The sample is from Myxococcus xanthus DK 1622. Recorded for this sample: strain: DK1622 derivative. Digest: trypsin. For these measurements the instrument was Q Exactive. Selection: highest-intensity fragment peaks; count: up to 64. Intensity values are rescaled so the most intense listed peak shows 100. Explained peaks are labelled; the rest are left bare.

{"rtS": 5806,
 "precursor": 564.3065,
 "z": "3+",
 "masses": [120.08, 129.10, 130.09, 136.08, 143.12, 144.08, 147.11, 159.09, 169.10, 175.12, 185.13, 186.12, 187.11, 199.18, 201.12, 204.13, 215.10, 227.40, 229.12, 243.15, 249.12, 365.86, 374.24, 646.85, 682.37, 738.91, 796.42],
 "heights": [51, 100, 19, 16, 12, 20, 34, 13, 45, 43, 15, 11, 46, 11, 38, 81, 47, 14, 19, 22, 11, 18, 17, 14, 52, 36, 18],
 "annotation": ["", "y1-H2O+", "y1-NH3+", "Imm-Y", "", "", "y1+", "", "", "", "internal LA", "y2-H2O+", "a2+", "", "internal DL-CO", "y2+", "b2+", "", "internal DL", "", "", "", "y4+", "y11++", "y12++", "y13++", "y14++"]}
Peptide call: VDLAEIDRYLEGLGK
Certainty: almost certain, 99%
Runners-up: none close
PTMs: none
Molecular formula: C75H123N19O25
Explained intensity: 68%
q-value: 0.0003
From protein: General secretion pathway protein A (MXAN_5765, Q1D0C1)
Neutral mass: 1689.898 Da
Stretches of unproven order: E5-E11, G12-L13